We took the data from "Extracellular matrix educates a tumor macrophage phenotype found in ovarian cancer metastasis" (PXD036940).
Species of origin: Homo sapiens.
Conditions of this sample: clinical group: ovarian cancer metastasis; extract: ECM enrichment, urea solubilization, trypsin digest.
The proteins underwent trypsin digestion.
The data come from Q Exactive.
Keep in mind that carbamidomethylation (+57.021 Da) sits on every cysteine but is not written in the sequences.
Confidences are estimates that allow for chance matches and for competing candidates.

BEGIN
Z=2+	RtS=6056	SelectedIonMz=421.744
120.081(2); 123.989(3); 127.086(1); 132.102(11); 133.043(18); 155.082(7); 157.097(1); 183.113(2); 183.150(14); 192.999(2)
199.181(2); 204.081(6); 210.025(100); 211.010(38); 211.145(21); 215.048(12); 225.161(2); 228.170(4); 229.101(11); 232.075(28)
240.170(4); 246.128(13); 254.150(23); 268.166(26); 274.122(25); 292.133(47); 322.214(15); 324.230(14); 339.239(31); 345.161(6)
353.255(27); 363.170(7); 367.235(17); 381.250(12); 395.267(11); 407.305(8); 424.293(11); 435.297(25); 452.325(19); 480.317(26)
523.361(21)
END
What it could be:
* VGPLLACI 90%
* VGPLLACL 10%
Mass alone cannot separate the I and L versions.
PTMs: only the fixed ones | Formula: C38H67N9O10S | Precursor neutral mass: 841.473 Da | Order not shown by the fragments: V1-G2
Fragment matches for the leading candidate: 292.133: y2 | 339.239: a4 | 480.317: b5 | 274.122: y2-H2O | 254.150: b3 | 452.325: a5 | 133.043: Imm-C(cam) | 367.235: b4 | 132.102: y1 | 363.170: y3 | 345.161: y3-H2O | 157.097: b2